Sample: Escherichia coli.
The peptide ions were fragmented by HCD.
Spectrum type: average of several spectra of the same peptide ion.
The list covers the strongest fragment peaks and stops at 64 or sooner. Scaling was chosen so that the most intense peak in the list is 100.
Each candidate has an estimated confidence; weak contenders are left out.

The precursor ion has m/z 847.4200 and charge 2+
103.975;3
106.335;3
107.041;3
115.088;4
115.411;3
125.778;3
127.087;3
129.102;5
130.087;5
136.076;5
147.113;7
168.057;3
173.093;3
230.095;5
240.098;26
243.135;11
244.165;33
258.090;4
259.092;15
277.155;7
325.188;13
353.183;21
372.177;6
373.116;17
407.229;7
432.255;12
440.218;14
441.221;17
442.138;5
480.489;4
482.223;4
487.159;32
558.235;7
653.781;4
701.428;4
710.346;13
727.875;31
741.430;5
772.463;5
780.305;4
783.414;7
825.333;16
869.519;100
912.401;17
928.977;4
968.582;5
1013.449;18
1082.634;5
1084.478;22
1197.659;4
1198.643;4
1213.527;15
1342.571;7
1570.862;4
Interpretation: E[Glu->pyro-Glu]QPC[Carbamidomethyl]DNVPATRPTVK
Assignment confidence: very strong, 99%
Formula: C71H116N22O24S; Explained intensity: 42%; Cleavages seen: 8 of 14; Protein: Periplasmic trehalase (treA, P13482); Location: 536-550; Residues the ladder does not order: E1-Q2, P3-C4, T10-V14
Assigned peaks: y1-H2O 129.102 | y1-NH3 130.087 | y1 147.113 | b2 240.098 | internal-PC[Carbamidomethyl]D 373.116 | internal-PC[Carbamidomethyl]DN 487.159 | y6 701.428 | y13^2 727.875 | y7 772.463 | y8 869.519 | y9 968.582 | y10 1082.634 | y11 1197.659 | y11 iso1 1198.643